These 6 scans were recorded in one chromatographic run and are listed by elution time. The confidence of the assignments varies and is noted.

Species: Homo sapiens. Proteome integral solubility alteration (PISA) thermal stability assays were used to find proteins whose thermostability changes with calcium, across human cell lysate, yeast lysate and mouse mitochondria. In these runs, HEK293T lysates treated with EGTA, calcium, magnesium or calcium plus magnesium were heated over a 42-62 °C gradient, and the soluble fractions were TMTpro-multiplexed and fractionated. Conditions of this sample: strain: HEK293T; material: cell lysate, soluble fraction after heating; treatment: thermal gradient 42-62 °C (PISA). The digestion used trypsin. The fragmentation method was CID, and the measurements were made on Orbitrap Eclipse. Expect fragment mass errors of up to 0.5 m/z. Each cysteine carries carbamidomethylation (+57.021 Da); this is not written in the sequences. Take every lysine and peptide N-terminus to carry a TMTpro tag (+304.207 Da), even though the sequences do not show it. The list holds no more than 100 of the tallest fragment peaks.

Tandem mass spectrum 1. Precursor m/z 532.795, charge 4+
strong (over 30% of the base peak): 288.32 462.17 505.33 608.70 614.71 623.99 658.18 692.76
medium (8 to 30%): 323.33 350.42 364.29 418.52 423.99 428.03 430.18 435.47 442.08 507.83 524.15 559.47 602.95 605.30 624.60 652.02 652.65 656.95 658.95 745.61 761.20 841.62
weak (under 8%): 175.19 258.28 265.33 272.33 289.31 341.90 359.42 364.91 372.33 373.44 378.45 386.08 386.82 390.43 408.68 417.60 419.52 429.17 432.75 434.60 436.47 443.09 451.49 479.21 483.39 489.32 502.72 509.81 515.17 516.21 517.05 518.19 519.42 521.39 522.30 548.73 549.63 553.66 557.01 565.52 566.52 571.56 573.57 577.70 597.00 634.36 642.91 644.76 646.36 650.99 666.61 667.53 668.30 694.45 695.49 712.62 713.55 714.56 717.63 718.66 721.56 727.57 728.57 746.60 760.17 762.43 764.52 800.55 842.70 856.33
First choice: ILQSREVPRHLCCR
Chance of being right: 25%
Close rivals: none of these, probability 75%
Peak assignments: y4 at 608.70, y5 at 745.61, b1 at 418.52, b8++ at 614.71, b9++ at 692.76, b10++ at 761.20, b1 M+1 at 419.52

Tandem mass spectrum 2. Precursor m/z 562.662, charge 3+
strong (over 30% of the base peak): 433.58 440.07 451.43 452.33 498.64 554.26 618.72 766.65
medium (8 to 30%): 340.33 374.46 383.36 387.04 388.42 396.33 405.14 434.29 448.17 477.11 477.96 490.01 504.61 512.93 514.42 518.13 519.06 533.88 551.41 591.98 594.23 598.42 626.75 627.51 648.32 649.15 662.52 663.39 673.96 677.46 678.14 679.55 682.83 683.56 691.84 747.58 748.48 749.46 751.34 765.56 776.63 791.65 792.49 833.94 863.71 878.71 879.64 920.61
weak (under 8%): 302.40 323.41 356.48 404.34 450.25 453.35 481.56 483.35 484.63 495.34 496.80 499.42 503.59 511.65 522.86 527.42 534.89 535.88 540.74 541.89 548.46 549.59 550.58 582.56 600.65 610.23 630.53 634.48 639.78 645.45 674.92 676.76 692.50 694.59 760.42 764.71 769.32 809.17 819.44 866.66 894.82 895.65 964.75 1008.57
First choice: no peptide assigned

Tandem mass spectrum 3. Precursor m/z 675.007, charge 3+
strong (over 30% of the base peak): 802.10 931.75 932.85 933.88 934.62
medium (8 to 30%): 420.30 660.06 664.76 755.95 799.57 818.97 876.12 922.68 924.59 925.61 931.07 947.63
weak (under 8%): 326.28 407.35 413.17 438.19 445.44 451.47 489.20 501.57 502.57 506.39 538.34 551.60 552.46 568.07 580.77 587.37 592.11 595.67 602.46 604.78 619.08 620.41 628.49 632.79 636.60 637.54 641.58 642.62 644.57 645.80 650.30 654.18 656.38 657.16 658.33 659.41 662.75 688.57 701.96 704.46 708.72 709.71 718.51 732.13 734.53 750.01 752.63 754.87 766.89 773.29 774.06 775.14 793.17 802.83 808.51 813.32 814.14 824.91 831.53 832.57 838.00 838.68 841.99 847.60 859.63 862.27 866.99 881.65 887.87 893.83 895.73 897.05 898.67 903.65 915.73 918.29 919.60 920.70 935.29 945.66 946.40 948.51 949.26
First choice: not identified

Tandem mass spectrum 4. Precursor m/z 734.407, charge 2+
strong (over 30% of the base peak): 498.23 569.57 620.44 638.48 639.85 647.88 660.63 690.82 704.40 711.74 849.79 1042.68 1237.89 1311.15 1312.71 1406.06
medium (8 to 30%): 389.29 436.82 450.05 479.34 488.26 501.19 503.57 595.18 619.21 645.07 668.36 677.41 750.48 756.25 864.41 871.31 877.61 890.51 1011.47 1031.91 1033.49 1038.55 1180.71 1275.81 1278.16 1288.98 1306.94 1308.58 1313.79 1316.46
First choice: unknown

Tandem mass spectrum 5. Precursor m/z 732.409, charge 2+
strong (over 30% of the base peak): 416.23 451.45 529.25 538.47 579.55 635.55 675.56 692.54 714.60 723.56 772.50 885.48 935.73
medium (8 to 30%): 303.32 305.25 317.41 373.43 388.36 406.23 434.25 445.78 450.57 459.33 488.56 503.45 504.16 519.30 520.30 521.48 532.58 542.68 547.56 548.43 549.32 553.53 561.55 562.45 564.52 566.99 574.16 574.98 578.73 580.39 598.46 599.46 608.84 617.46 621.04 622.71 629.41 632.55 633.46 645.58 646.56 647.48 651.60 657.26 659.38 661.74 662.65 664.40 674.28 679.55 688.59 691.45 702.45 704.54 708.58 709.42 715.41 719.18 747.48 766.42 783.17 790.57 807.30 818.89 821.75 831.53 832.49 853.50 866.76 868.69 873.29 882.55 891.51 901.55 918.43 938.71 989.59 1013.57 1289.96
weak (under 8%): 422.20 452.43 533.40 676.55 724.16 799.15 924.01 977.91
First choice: no reliable match

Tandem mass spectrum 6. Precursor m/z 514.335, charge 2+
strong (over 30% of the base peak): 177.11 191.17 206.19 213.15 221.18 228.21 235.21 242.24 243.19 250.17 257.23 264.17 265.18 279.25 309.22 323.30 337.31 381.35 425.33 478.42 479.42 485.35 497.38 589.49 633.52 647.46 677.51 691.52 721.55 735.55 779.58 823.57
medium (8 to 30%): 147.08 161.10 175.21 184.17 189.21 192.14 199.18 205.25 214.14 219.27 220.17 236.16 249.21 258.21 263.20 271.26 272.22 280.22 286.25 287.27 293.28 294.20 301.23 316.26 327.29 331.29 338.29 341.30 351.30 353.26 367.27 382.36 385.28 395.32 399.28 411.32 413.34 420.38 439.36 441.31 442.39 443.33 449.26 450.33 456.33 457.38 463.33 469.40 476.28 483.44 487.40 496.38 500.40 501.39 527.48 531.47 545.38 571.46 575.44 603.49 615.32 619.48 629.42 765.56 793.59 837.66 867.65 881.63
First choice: unknown